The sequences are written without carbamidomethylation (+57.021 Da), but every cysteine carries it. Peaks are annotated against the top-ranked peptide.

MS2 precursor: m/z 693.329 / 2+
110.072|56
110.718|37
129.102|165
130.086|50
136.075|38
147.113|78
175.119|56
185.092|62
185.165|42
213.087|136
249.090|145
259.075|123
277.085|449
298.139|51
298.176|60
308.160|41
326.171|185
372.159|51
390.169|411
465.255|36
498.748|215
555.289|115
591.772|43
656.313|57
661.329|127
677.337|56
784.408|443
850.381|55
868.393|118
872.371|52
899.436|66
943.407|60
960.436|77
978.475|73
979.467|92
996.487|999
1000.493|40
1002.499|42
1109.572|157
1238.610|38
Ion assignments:
- y1, 147.11
- y5, 784.41
- y6, 899.44
- y7, 996.49
- y7(2+), 498.75
- y8, 1109.57
- y8(2+), 555.29
- y9, 1238.61
- b2, 277.09
- b3, 390.17
- y1-H2O, 129.10
- y1-NH3, 130.09
- y7-H2O, 978.48
- y7-NH3, 979.47
- b2-CH4SO, 213.09
- b2-H2O, 259.08
- b3-CH4SO, 326.17
- b3-H2O, 372.16
- a2, 249.09
- p-CH4SO(2+), 661.33
- internal PDYRQW[Trp->Kynurenin], 850.38
- imm. Y, 136.08
Best hit: M[Oxidation]ELPDYRQW[Trp->Kynurenin]K
Probability: 0.85
Mods: oxidation on M1 and oxidation to kynurenine on W9; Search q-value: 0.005; Source protein: NADH dehydrogenase [ubiquinone] 1 beta subcomplex subunit 3 (NDUFB3, O43676); Order not fixed by the main ion series: Y6-W9

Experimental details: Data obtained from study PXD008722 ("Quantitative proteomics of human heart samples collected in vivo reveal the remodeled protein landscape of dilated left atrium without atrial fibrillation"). Sample origin: Homo sapiens. Experimental condition: material: right atrium biopsy; clinical group: mitral valve regurgitation; fraction: 10. Proteins were digested with trypsin. Spectra from Q Exactive, fragmentation method HCD.